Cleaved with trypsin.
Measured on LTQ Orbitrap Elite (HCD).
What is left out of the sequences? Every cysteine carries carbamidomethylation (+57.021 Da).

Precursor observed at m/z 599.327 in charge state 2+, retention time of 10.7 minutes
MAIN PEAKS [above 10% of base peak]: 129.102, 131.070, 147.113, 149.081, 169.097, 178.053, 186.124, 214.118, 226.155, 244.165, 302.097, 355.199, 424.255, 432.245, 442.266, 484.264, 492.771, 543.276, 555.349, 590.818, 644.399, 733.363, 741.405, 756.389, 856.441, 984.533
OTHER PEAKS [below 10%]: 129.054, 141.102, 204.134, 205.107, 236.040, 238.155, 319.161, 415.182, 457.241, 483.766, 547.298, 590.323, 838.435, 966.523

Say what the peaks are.
147.113: y1 +K
244.165: y2 +P
442.266: y4 +PT
555.349: y5 +I
856.441: y8 +DGE
984.533: y9 +K
492.771: y9++
214.118: b2 +NV
457.241: b4 +KD
756.389: b7 +GEI
129.102: y1-H2O
226.155: y2-H2O
424.255: y4-H2O
838.435: y8-H2O
966.523: y9-H2O
483.766: y9-H2O++
186.124: a2
590.323: prec-H2O++
590.818: prec-NH3++
302.097: int. DGE
415.182: int. DGEI

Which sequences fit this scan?
NVKDGEIPTPK (prob. 99%)

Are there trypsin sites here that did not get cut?
1 altogether: after K3.